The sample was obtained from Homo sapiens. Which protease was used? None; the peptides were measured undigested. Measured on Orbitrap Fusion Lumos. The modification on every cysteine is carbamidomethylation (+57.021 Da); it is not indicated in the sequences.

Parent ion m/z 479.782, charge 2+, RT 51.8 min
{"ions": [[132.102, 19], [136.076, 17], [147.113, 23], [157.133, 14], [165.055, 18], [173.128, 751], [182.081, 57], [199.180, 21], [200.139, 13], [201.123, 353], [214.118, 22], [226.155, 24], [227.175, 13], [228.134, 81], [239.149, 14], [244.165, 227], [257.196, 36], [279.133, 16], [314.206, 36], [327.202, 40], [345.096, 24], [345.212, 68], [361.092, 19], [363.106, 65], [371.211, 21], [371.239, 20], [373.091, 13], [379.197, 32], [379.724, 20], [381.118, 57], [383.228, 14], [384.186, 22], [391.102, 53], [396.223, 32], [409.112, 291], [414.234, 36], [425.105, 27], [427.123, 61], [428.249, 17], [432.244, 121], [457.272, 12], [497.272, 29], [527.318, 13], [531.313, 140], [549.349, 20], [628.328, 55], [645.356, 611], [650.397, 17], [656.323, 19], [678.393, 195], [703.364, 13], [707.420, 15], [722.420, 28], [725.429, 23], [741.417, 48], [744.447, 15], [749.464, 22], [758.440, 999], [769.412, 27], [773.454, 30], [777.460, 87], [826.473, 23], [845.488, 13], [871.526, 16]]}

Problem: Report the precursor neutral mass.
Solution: The calculation (m/z − 1.00728) × 2 returns 957.549 Da.

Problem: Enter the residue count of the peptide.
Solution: It contains 9 residues.

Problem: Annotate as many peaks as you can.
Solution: y1 (147.11) | a2 (173.13) | int(LL-CO) (199.18) | int(LN-CO) (200.14) | b2 (201.12) | int(NV) (214.12) | y2-H2O (226.16) | int(LL) (227.18) | int(LN) (228.13) | y2 (244.17) | b3 (314.21) | y3-H2O (327.20) | y3 (345.21) | y7-NH3++ (371.21) | y7++ (379.72) | y4-H2O (414.23) | b4 (428.25) | y4 (432.24) | b5 (527.32) | y5 (531.31) | y6-NH3 (628.33) | y6 (645.36) | y7-NH3 (741.42) | y7 (758.44) | y8 (871.53)

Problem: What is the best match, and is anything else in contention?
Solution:
- SLLNVSTPK (0.99)